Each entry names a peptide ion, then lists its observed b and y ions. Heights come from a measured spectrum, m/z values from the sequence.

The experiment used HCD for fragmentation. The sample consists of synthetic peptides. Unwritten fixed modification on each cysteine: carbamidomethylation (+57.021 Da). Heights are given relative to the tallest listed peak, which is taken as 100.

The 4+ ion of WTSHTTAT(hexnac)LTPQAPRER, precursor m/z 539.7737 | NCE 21
m/z:175.1190, intensity:8, id:y1
m/z:288.1343, intensity:34, id:b2
m/z:357.6639, intensity:9, id:b6^2
m/z:427.2356, intensity:100, id:y7^2
m/z:477.7594, intensity:73, id:y8^2
m/z:512.2252, intensity:32, id:b4
m/z:534.3015, intensity:68, id:y9^2
m/z:623.6536, intensity:16, id:y15^3
m/z:657.3361, intensity:50, id:y16^3
m/z:700.8383, intensity:34, id:b11^2
m/z:721.8835, intensity:41, id:y11^2

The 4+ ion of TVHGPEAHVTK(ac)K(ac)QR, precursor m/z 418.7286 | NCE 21
m/z:152.0924, intensity:5, id:y2^2
m/z:175.1190, intensity:20, id:y1
m/z:201.1234, intensity:12, id:b2
m/z:237.1452, intensity:8, id:y3^2
m/z:246.6319, intensity:1, id:b5^2
m/z:303.1775, intensity:74, id:y2
m/z:322.1979, intensity:6, id:y4^2
m/z:338.1823, intensity:16, id:b3
m/z:343.8419, intensity:3, id:b10^3
m/z:351.2051, intensity:7, id:y8^3
m/z:372.7218, intensity:5, id:y5^2
m/z:395.2037, intensity:5, id:b4
m/z:400.5438, intensity:2, id:b11^3
m/z:415.2012, intensity:17, id:b8^2
m/z:422.2560, intensity:5, id:y6^2
m/z:426.5702, intensity:7, id:y10^3
m/z:445.5774, intensity:15, id:y11^3
m/z:457.2456, intensity:23, id:b12^3
m/z:464.7354, intensity:10, id:b9^2
m/z:473.2831, intensity:45, id:y3
m/z:490.7854, intensity:3, id:y7^2
m/z:491.2637, intensity:100, id:y12^3
m/z:492.2565, intensity:1, id:b5
m/z:499.9318, intensity:7, id:b13^3
m/z:515.2593, intensity:12, id:b10^2
m/z:524.2864, intensity:45, id:y13^3
m/z:526.3040, intensity:10, id:y8^2
m/z:590.8253, intensity:9, id:y9^2
m/z:600.3120, intensity:20, id:b11^2
m/z:621.2991, intensity:5, id:b6
m/z:639.3517, intensity:5, id:y10^2
m/z:643.3886, intensity:6, id:y4
m/z:667.8624, intensity:11, id:y11^2
m/z:685.3647, intensity:8, id:b12^2
m/z:692.3362, intensity:3, id:b7
m/z:744.4363, intensity:8, id:y5
m/z:829.3951, intensity:1, id:b8
m/z:843.5047, intensity:1, id:y6
m/z:928.4636, intensity:1, id:b9

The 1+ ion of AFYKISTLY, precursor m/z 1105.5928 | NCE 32
m/z:219.1128, intensity:56, id:b2
m/z:295.1652, intensity:4, id:y2
m/z:382.1761, intensity:44, id:b3
m/z:510.2711, intensity:24, id:b4
m/z:623.3552, intensity:100, id:b5
m/z:710.3872, intensity:22, id:b6
m/z:724.4240, intensity:12, id:y6
m/z:811.4349, intensity:12, id:b7
m/z:887.4873, intensity:3, id:y7
m/z:924.5189, intensity:6, id:b8

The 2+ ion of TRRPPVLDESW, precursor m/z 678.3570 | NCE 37
m/z:205.0972, intensity:17, id:y1
m/z:258.1561, intensity:2, id:b2
m/z:292.1292, intensity:18, id:y2
m/z:354.2192, intensity:4, id:b6^2
m/z:410.7612, intensity:5, id:b7^2
m/z:414.2572, intensity:11, id:b3
m/z:468.2747, intensity:100, id:b8^2
m/z:532.7960, intensity:15, id:b9^2
m/z:576.3120, intensity:9, id:b10^2
m/z:627.8331, intensity:2, id:y10^2
m/z:707.4311, intensity:1, id:b6
m/z:820.5152, intensity:1, id:b7
m/z:845.4039, intensity:2, id:y7
m/z:935.5421, intensity:2, id:b8
m/z:942.4567, intensity:12, id:y8
m/z:1098.5579, intensity:5, id:y9

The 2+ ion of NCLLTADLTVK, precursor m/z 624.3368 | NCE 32
m/z:147.1128, intensity:7, id:y1
m/z:246.1812, intensity:8, id:y2
m/z:275.0808, intensity:91, id:b2
m/z:347.2289, intensity:12, id:y3
m/z:388.1649, intensity:62, id:b3
m/z:460.3130, intensity:17, id:y4
m/z:501.2490, intensity:5, id:b4
m/z:575.3399, intensity:10, id:y5
m/z:646.3770, intensity:28, id:y6
m/z:747.4247, intensity:91, id:y7
m/z:860.5088, intensity:100, id:y8
m/z:973.5928, intensity:69, id:y9

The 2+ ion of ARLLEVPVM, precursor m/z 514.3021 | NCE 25
m/z:150.0583, intensity:29, id:y1
m/z:249.1267, intensity:2, id:y2
m/z:341.7159, intensity:7, id:b6^2
m/z:346.1795, intensity:37, id:y3
m/z:390.2423, intensity:41, id:b7^2
m/z:439.7766, intensity:4, id:b8^2
m/z:445.2479, intensity:3, id:y4
m/z:454.3136, intensity:1, id:b4
m/z:583.3562, intensity:12, id:b5
m/z:682.4246, intensity:100, id:b6
m/z:878.5458, intensity:46, id:b8

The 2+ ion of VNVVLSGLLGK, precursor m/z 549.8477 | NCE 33
m/z:147.1128, intensity:9, id:y1
m/z:204.1343, intensity:11, id:y2
m/z:214.1186, intensity:100, id:b2
m/z:313.1870, intensity:41, id:b3
m/z:317.2183, intensity:14, id:y3
m/z:412.2554, intensity:4, id:b4
m/z:430.3024, intensity:3, id:y4
m/z:487.3239, intensity:10, id:y5
m/z:574.3559, intensity:29, id:y6
m/z:687.4399, intensity:60, id:y7
m/z:786.5084, intensity:54, id:y8
m/z:885.5768, intensity:27, id:y9
m/z:999.6197, intensity:8, id:y10

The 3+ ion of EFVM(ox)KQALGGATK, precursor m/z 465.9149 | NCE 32
m/z:147.1128, intensity:16, id:y1
m/z:188.6132, intensity:1, id:y4^2
m/z:217.1239, intensity:2, id:y5^2
m/z:248.1605, intensity:27, id:y2
m/z:273.6659, intensity:4, id:y6^2
m/z:277.1183, intensity:5, id:b2
m/z:319.1976, intensity:7, id:y3
m/z:376.2191, intensity:13, id:y4
m/z:433.2405, intensity:100, id:y5
m/z:437.2613, intensity:9, id:y9^2
m/z:510.7790, intensity:15, id:y10^2
m/z:546.3246, intensity:31, id:y6
m/z:560.3132, intensity:9, id:y11^2
m/z:617.3617, intensity:20, id:y7
m/z:745.4203, intensity:9, id:y8
m/z:850.4128, intensity:1, id:b7
m/z:873.5153, intensity:6, id:y9

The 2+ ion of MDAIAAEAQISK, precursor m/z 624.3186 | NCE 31
m/z:147.1128, intensity:27, id:y1
m/z:234.1448, intensity:7, id:y2
m/z:247.0747, intensity:54, id:b2
m/z:318.1118, intensity:93, id:b3
m/z:347.2289, intensity:10, id:y3
m/z:431.1959, intensity:6, id:b4
m/z:475.2875, intensity:7, id:y4
m/z:502.2330, intensity:4, id:b5
m/z:546.3246, intensity:14, id:y5
m/z:675.3672, intensity:17, id:y6
m/z:746.4043, intensity:42, id:y7
m/z:817.4414, intensity:100, id:y8
m/z:930.5255, intensity:16, id:y9
m/z:1116.5895, intensity:10, id:y11

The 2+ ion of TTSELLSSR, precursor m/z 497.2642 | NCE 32
m/z:203.1026, intensity:19, id:b2
m/z:262.1510, intensity:3, id:y2
m/z:349.1830, intensity:20, id:y3
m/z:419.1772, intensity:3, id:b4
m/z:462.2671, intensity:34, id:y4
m/z:575.3511, intensity:33, id:y5
m/z:704.3937, intensity:22, id:y6
m/z:791.4258, intensity:100, id:y7
m/z:892.4734, intensity:7, id:y8

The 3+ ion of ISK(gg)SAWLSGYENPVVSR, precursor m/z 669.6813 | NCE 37
m/z:175.1190, intensity:19, id:y1
m/z:201.1234, intensity:15, id:b2
m/z:262.1510, intensity:23, id:y2
m/z:279.1739, intensity:12, id:y5^2
m/z:361.2194, intensity:24, id:y3
m/z:394.2085, intensity:4, id:b6^2
m/z:443.2613, intensity:6, id:b3
m/z:460.2878, intensity:16, id:y4
m/z:530.2933, intensity:3, id:b4
m/z:557.3406, intensity:100, id:y5
m/z:601.3304, intensity:5, id:b5
m/z:671.3835, intensity:59, id:y6
m/z:787.4097, intensity:20, id:b6
m/z:800.4261, intensity:46, id:y7
m/z:900.4938, intensity:3, id:b7
m/z:963.4894, intensity:15, id:y8
m/z:1020.5109, intensity:33, id:y9
m/z:1044.5472, intensity:5, id:b9
m/z:1107.5430, intensity:52, id:y10
m/z:1220.6270, intensity:7, id:y11

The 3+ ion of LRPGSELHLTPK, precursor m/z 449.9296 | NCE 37
m/z:147.1128, intensity:27, id:y1
m/z:244.1656, intensity:64, id:y2
m/z:256.1530, intensity:1, id:b5^2
m/z:270.1924, intensity:23, id:b2
m/z:298.1818, intensity:22, id:y5^2
m/z:320.6743, intensity:1, id:b6^2
m/z:345.2133, intensity:17, id:y3
m/z:424.2667, intensity:5, id:b4
m/z:445.7458, intensity:65, id:b8^2
m/z:458.2973, intensity:8, id:y4
m/z:502.2878, intensity:19, id:b9^2
m/z:511.2987, intensity:13, id:b5
m/z:539.7982, intensity:1, id:y10^2
m/z:552.8116, intensity:12, id:b10^2
m/z:595.3562, intensity:9, id:y5
m/z:601.3380, intensity:2, id:b11^2
m/z:640.3413, intensity:100, id:b6
m/z:708.4403, intensity:2, id:y6
m/z:753.4254, intensity:97, id:b7
m/z:890.4843, intensity:18, id:b8